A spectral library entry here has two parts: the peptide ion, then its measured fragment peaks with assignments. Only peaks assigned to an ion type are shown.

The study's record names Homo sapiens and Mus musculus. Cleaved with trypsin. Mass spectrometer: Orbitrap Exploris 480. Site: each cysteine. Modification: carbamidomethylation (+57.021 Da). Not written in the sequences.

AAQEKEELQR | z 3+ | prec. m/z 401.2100
143.081 327 b2
158.092 154 y1-17
175.119 999 y1
200.103 113 internal AQ
286.152 143 y2-17
303.177 345 y2
393.209 59 y6-17^2
416.261 303 y3
457.240 112 y7-18^2
521.269 467 y8-18^2
545.303 439 y4
565.792 72 y9^2
639.304 31 b6-18
640.289 29 b6-17
656.333 112 y5-18
674.345 586 y5
784.428 22 y6-18
785.415 40 y6-17
802.441 385 y6
913.477 47 y7-18
914.465 39 y7-17
931.482 202 y7
Estimated confidence: near certain, 99%

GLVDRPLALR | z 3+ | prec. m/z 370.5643
143.117 999 a2
158.092 88 y1-17
171.112 146 b2
175.119 449 y1
282.180 38 internal PLA
285.191 46 y5^2
354.729 47 y6-17^2
359.239 50 y3
363.242 462 y6^2
420.756 300 y7^2
438.282 24 internal RPLA
470.290 944 y8^2
472.324 38 y4
569.376 345 y5
708.451 58 y6-17
823.474 114 y7-17
Estimated confidence: near certain, 99%

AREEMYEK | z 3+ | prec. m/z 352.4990
129.102 938 y1-18
130.086 505 y1-17
136.075 999 immonium Y
147.112 796 y1
211.119 346 b2-17
228.145 207 b2
258.144 488 y2-18
276.155 253 y2
329.193 240 a3
357.188 266 b3
439.219 328 y3
458.236 507 a4
468.219 100 b4-18
486.230 646 b4
570.260 50 y4
589.276 82 a5
617.270 65 b5
Estimated confidence: near certain, 99%

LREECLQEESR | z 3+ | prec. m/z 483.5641
133.043 469 immonium C(cam)
158.092 219 y1-17
175.119 478 y1
245.124 182 y2-17
253.166 156 b2-17
262.151 705 y2
270.192 109 b2
315.646 158 y5-18^2
344.657 109 b5^2
373.183 106 y3-18
391.193 394 y3
399.235 83 b3
401.202 30 b6^2
500.283 196 a4
502.226 176 y4-18
520.236 994 y4
528.278 778 b4
575.224 52 internal REEC
630.284 170 y5-18
631.268 744 y5-17
648.295 640 y5
660.313 296 a5
688.308 999 b5
761.378 105 y6
773.397 371 a6
801.391 203 b6
901.458 27 a7
929.452 52 b7
Estimated confidence: near certain, 99%